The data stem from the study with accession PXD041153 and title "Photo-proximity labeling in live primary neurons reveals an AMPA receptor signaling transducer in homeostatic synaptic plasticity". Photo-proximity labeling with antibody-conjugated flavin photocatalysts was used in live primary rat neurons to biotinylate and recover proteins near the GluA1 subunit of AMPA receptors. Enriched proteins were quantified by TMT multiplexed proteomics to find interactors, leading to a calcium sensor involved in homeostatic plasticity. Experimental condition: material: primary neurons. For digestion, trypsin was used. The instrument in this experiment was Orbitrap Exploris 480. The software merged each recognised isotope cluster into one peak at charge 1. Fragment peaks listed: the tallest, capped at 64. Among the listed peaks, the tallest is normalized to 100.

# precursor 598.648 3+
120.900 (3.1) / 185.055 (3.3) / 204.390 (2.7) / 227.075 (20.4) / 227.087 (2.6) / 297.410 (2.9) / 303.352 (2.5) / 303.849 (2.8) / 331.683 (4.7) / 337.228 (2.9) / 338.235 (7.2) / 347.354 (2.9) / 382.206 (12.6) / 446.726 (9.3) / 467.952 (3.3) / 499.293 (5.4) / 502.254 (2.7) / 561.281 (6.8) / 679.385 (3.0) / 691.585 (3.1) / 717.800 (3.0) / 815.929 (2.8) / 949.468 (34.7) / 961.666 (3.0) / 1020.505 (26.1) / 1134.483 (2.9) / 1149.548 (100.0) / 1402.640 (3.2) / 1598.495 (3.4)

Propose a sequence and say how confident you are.
[TMTpro]-GHYTEGAELVDSVL
Est. probability: 99%
Close rivals: none in contention

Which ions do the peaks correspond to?
b8 1149.548
b6 949.468
b7 1020.505
b4^2 382.206
b5^2 446.726
b2 499.293
b3^2 331.683

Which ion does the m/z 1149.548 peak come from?
It is b8 at m/z 1149.548: the first 8 residues (GHYTEGAE), charge 1+.

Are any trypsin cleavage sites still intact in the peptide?
Zero missed sites.